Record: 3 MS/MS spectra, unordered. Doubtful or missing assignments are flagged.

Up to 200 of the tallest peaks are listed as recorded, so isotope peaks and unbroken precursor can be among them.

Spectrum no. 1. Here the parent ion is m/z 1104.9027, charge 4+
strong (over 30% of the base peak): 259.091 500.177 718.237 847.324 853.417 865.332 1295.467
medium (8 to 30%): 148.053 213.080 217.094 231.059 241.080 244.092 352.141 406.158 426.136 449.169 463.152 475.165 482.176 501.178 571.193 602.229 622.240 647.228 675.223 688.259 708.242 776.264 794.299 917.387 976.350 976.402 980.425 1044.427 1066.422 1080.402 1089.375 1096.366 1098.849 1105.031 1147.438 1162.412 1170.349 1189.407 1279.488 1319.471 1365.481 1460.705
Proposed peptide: no reliable match

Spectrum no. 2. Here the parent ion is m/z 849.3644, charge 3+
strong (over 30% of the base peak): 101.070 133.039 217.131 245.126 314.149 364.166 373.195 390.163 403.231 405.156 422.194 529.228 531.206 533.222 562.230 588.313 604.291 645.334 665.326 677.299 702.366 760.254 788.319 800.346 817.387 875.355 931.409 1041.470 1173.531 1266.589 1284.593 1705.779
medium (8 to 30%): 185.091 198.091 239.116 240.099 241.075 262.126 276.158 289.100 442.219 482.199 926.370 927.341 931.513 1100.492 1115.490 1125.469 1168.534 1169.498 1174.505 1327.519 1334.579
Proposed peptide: unknown

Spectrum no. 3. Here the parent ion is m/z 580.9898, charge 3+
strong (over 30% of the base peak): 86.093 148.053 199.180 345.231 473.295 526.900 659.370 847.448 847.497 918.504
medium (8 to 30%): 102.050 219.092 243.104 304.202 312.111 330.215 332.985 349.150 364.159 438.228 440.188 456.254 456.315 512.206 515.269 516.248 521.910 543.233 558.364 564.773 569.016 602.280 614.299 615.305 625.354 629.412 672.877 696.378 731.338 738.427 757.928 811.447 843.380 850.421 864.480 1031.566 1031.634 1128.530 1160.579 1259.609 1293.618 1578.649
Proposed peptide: no peptide assigned

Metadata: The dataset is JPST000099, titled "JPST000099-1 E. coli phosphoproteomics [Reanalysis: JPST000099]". This one is from Escherichia coli. Proteins were subjected to digestion with trypsin. MS/MS acquired on TripleTOF 5600.